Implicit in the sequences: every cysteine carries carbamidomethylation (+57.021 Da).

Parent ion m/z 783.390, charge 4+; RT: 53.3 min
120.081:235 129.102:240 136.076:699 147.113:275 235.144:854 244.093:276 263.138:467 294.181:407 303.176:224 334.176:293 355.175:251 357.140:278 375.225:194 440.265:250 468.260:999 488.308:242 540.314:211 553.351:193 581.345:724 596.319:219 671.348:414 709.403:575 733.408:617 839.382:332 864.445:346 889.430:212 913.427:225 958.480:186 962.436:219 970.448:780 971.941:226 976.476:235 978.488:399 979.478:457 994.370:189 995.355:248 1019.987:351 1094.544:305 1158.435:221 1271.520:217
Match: YVAVNLATSHPHYDEAGNVLNMGTSIVEK as its M+1 isotope (prob. 0.90)
Modified residues: none
Elemental formula: C137H213N37O45S
Explained intensity: 42%
Backbone bonds with an ion: 11 of 28
Organism: Homo sapiens
Neutral mass: 3129.531 Da (M+1 peak)
Labelled peaks:
mz,ion
129.10,y1-H2O
136.08,imm Y
147.11,y1
235.14,a2
263.14,b2
334.18,b3
375.23,y3
488.31,y4
733.41,y7
864.45,y8
913.43,b17++
970.45,b18++
978.49,y9
1019.99,b19++

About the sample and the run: organism=Homo sapiens. The digestion used trypsin. The peptide ions were fragmented by HCD.